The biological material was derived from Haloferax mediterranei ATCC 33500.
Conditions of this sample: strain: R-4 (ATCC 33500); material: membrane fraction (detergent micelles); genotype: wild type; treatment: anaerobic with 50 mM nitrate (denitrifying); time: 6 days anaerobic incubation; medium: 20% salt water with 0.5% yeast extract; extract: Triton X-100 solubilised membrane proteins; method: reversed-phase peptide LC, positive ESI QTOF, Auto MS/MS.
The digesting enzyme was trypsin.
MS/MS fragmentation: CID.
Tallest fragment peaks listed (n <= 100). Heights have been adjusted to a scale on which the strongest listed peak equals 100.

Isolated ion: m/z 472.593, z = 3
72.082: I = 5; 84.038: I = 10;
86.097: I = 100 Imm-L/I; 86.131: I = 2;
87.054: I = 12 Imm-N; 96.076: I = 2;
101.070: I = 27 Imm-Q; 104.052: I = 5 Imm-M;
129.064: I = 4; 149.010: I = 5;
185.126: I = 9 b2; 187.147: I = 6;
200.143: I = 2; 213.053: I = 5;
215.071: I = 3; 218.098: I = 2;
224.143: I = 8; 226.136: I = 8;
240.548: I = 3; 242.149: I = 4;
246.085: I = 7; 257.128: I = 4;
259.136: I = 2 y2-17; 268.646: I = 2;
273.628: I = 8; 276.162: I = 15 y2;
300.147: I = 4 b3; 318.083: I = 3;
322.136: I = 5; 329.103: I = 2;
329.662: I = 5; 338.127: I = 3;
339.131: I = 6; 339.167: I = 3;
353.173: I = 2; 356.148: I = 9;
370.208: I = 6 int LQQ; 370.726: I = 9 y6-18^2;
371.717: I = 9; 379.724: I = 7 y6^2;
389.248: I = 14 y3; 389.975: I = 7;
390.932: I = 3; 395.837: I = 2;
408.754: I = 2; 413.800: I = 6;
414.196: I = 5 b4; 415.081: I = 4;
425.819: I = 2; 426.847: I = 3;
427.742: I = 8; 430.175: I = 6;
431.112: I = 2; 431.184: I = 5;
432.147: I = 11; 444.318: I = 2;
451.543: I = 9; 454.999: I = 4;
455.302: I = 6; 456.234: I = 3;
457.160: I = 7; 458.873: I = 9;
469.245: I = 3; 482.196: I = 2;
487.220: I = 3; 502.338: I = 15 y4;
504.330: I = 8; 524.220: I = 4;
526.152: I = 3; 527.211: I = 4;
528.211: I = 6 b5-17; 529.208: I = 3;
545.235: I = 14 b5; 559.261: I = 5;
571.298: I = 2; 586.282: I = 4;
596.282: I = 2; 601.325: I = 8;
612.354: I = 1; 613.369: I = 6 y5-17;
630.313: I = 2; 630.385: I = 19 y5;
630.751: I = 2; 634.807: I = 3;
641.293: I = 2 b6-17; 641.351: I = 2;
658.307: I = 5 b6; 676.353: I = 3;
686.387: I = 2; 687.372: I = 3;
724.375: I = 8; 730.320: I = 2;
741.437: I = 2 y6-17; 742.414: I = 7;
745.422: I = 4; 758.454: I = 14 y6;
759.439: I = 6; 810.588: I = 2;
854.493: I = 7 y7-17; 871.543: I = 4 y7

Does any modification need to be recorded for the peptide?
Negative.

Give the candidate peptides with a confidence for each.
{"IADNMLQQLLTR": "99%"}

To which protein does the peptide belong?
Isocitrate dehydrogenase (NADP(+)) (icd, I3R7T1), residues 280 to 291.

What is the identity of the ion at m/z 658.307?
The peak at m/z 658.307 is assigned to b6, which represents the first 6 residues (IADNML), charge 1+.

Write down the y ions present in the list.
y2, y3, y4, y5, y6 and y7.

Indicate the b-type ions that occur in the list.
b2, b3, b4, b5 and b6.